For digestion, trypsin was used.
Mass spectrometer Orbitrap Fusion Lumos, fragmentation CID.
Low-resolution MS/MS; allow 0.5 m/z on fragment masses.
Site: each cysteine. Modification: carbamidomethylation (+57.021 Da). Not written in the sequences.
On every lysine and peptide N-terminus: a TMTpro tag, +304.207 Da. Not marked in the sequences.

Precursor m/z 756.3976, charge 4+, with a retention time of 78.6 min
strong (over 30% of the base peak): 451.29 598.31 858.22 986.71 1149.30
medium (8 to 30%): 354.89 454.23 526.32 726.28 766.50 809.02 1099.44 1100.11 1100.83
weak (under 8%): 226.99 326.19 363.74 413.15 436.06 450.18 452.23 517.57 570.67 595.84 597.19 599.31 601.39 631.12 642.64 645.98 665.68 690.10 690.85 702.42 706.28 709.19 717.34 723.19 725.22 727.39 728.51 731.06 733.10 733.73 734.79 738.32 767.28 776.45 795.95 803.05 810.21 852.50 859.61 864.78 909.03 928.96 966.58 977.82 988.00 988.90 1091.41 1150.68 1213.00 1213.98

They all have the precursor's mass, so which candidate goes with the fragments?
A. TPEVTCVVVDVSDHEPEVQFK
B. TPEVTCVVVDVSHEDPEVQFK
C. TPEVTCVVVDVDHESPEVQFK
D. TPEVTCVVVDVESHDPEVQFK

Candidate B.

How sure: 0.99
Explained peaks: 363.74 y3++; 451.29 y1; 452.23 y1 13C; 526.32 y6++; 598.31 y2; 599.31 y2 13C; 726.28 y3; 727.39 y3 13C; 795.95 b12++; 928.96 b14++; 966.58 y14++; 986.71 b15++; 1091.41 b7; 1099.44 b17++; 1149.30 b18++; 1213.00 b19++